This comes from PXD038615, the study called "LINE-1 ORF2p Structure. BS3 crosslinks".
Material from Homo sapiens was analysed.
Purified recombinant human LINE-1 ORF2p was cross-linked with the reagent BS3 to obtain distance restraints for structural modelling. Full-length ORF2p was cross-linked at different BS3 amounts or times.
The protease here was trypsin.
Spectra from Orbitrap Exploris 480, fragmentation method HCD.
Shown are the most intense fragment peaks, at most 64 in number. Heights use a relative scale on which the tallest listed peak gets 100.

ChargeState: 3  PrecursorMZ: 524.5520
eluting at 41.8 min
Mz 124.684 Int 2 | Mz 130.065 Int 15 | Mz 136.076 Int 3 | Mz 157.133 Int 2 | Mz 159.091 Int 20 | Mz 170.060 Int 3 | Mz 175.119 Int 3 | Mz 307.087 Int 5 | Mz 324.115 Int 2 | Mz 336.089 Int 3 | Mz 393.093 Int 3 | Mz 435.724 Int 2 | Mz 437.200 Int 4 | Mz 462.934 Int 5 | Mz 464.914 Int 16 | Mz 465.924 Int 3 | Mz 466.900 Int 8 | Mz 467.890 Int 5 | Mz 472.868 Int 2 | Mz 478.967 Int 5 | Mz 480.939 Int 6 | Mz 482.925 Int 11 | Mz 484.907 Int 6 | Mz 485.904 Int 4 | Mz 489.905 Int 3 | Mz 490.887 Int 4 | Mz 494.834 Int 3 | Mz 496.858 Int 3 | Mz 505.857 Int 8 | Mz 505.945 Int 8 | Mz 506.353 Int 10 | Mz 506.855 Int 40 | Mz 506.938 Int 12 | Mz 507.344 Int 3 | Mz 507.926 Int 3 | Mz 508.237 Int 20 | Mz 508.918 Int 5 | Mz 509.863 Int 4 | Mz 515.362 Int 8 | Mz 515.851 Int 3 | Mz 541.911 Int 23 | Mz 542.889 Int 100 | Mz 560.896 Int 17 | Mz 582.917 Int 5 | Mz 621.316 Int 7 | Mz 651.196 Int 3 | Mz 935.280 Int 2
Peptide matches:
1. WC(mmts)WENWLAIC(mmts)R - 0.99
Modified residues: methylthio (MMTS) blocking on C2 and methylthio (MMTS) blocking on C10 | Bond coverage: 7 of 10 | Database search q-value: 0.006 | Species: Homo sapiens | Neutral mass: 1570.634 Da
Labelled peaks: {"159.091": "imm. W", "508.237": "y4", "621.316": "y5", "307.087": "y2-NH3", "437.200": "y3", "175.119": "y1", "336.089": "b2", "651.196": "b4", "324.115": "y2"}